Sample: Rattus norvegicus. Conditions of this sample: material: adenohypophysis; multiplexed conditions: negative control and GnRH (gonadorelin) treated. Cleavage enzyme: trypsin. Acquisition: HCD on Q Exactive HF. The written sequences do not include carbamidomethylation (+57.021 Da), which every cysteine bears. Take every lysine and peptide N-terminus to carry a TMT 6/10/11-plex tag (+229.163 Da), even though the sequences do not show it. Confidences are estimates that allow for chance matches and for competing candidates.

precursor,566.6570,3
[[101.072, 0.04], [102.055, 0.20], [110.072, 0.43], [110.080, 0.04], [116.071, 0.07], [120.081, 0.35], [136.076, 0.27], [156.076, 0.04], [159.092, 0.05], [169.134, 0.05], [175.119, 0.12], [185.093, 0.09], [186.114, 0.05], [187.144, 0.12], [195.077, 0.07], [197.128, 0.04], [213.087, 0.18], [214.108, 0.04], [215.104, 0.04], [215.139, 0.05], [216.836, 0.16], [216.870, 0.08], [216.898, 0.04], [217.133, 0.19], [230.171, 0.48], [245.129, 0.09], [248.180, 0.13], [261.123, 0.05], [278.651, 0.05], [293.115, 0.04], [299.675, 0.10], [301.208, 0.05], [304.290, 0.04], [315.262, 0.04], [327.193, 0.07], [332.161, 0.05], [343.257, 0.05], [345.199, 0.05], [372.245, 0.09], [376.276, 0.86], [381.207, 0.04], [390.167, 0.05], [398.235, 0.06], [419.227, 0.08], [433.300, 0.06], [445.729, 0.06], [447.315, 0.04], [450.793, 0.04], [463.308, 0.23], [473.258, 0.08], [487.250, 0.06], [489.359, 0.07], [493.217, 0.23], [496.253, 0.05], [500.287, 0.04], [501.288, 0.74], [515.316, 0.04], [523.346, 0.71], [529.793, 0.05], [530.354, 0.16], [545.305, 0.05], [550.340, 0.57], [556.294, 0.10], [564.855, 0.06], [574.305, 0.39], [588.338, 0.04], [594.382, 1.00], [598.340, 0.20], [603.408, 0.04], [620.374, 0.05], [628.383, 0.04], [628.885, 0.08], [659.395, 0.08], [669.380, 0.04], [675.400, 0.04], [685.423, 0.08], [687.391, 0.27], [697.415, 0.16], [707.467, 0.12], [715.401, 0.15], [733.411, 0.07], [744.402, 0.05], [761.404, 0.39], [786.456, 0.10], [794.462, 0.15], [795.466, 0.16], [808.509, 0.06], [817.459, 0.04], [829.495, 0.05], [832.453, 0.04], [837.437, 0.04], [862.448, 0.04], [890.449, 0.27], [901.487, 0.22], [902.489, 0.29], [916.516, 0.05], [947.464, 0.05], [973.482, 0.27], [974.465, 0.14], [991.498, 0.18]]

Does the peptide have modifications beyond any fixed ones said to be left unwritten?
No.

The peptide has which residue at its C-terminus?
K, lysine.

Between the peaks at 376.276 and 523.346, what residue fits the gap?
Gap of 147.070 observed, consistent with residue mass 147.068 for phenylalanine (F).

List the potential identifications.
AAEPYETIAFK (confidence 0.99)

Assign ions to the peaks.
376.276 -> y1, 523.346 -> y2, 594.382 -> y3, 707.467 -> y4, 808.509 -> y5, 301.208 -> b1, 372.245 -> b2, 501.288 -> b3, 598.340 -> b4, 761.404 -> b5, 890.449 -> b6, 991.498 -> b7, 973.482 -> b7-18, 733.411 -> a5, 862.448 -> a6, 390.167 -> internal-EPY, 102.055 -> imm. E, 120.081 -> imm. F, 136.076 -> imm. Y, 230.171 -> cleaved tag